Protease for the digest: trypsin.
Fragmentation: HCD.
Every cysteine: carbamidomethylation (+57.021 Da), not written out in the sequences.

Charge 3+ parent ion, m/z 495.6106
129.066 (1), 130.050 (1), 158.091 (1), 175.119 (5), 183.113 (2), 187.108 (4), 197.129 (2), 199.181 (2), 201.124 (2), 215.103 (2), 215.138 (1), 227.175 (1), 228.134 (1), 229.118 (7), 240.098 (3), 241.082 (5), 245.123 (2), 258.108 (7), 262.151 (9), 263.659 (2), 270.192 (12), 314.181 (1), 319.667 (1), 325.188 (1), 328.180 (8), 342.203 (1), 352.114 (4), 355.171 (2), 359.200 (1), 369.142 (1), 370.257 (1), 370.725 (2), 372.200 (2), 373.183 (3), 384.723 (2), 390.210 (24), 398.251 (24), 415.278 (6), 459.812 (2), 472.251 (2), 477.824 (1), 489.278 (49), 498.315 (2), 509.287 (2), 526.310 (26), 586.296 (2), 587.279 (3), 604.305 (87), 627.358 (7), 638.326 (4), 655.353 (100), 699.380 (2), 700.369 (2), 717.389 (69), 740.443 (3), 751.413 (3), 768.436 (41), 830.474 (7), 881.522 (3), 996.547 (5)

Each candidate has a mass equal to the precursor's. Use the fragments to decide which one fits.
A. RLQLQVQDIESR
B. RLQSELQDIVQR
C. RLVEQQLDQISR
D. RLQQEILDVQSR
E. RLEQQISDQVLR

RLQQEILDVQSR (D). Ion matches (b and y): 4 for A, 3 for B, 3 for C, 18 for D and 9 for E.

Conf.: 0.99
Assignments:
b5+ 655.353
y5+ 604.305
y6+ 717.389
y4+ 489.278
b6+ 768.436
b4+ 526.310
y3+ 390.210
b3+ 398.251
b2+ 270.192
y2+ 262.151
b5++ 328.180
y7+ 830.474
internal LD 229.118
internal QE 258.108
a5+ 627.358
b8+ 996.547
y1+ 175.119
internal DV-CO 187.108
b5-NH3+ 638.326
y3-NH3+ 373.183
a6+ 740.443
b7+ 881.522
b6-NH3+ 751.413
internal QE-H2O 240.098
y5-NH3+ 587.279
y3-H2O+ 372.200
y6-H2O+ 699.380
a4+ 498.315
internal IL-CO 199.181
y6-NH3+ 700.369
y5-H2O+ 586.296
internal DV 215.103
b4++ 263.659
y4-NH3+ 472.251
internal LD-CO 201.124
b4-NH3+ 509.287
y2-NH3+ 245.123
b6++ 384.723
internal VQ 228.134
internal ILD 342.203
y6++ 359.200
a3+ 370.257
internal IL 227.175
b5-NH3++ 319.667
y1-NH3+ 158.091